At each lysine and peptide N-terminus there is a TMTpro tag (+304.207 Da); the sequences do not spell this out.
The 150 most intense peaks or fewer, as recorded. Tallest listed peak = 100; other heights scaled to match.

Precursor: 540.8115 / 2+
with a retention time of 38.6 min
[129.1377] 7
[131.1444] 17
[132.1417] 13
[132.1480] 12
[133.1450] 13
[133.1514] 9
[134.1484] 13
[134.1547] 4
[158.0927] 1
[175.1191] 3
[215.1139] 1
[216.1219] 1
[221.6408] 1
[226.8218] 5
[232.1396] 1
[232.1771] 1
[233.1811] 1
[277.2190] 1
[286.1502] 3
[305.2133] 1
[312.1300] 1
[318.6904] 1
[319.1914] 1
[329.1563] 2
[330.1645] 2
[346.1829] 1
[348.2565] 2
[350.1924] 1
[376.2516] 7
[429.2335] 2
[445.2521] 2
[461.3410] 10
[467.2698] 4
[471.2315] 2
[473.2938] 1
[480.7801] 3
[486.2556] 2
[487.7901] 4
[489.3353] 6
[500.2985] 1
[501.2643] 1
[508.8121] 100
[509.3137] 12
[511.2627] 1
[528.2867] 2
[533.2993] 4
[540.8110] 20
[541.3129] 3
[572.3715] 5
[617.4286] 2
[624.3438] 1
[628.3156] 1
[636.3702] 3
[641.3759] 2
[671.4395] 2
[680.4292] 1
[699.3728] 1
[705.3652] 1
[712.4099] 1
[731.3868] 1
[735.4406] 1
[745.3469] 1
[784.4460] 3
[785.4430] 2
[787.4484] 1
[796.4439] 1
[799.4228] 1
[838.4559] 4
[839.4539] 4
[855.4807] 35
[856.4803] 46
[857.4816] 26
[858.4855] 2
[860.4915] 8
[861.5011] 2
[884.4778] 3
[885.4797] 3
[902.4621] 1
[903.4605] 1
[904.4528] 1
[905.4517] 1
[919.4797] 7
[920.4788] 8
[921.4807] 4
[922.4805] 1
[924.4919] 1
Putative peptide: AIM(+15.99)VNGR
ID confidence: probable, 90%
Other possibilities: none close
Modifications: oxidation on M3; Elemental formula: C39[13C]7H82N12[15N]2O13S; Mass error: +0.2 ppm; Bond coverage: 6 of 6; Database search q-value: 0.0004; Observed mass: 1079.608 Da; Residues the ladder does not order: none
Peak annotations: reporter ion (129.14), reporter ion (131.14), reporter ion (132.14), reporter ion (132.15), reporter ion (133.15), reporter ion (133.15), reporter ion (134.15), reporter ion (134.15), y1-17 (158.09), y1 (175.12), y2-17 (215.11), y2 (232.14), cleaved tag (305.21), y3-17 (329.16), y3 (346.18), a1 (348.26), b1 (376.25), y4 (445.25), a2 (461.34), b2 (489.34), precursor-64(2+) (508.81), precursor-64(2+) isotope (509.31), y5-64 (528.29), precursor(2+) (540.81), precursor(2+) isotope (541.31), b3-64 (572.37), b3 (636.37), y6-64 (641.38), b4-64 (671.44), y6 (705.37), b4 (735.44)

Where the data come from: Protease used: trypsin. Analysis was carried out on Orbitrap Fusion Lumos.